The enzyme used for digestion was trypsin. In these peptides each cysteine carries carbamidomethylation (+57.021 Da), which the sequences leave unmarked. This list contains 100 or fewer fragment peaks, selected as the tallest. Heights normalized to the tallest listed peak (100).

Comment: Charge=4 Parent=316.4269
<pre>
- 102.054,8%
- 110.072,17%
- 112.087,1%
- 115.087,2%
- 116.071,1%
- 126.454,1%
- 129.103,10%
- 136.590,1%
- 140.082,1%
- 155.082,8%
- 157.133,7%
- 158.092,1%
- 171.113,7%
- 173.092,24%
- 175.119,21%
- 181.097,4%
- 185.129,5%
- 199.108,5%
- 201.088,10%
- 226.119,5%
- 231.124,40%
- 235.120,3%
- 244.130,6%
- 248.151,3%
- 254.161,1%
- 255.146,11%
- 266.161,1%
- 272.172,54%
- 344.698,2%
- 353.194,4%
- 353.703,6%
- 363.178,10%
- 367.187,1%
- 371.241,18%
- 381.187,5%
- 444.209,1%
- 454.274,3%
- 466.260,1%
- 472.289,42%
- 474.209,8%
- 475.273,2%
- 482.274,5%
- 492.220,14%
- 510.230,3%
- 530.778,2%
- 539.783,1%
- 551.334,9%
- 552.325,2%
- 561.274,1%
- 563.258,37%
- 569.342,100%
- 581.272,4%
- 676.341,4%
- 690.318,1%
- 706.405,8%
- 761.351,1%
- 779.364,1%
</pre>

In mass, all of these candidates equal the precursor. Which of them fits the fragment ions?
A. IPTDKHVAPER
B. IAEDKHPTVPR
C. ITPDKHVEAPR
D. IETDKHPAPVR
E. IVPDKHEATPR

Choose B, IAEDKHPTVPR. Matched b and y ions per candidate: 1 for A, 10 for B, 3 for C, 2 for D and 3 for E.

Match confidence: near certain, 99%
Annotated peaks: 175.12 -> y1; 272.17 -> y2; 136.59 -> y2²⁺; 371.24 -> y3; 472.29 -> y4; 569.34 -> y5; 706.41 -> y6; 353.70 -> y6²⁺; 539.78 -> y9²⁺; 185.13 -> b2; 158.09 -> y1-NH3; 254.16 -> y2-H2O; 255.15 -> y2-NH3; 454.27 -> y4-H2O; 551.33 -> y5-H2O; 344.70 -> y6-H2O²⁺; 466.26 -> y8-H2O²⁺; 530.78 -> y9-H2O²⁺; 676.34 -> b6-H2O; 157.13 -> a2; 171.11 -> internal PT-CO; 173.09 -> internal AE-CO; 181.10 -> internal PT-H2O; 199.11 -> internal PT; 201.09 -> internal AE; 235.12 -> internal HP; 244.13 -> internal DK; 266.16 -> internal KH; 381.19 -> internal DKH; 444.21 -> internal AEDK; 510.23 -> internal EDKH; 102.05 -> immonium E; 110.07 -> immonium H; 112.09 -> immonium R-NH3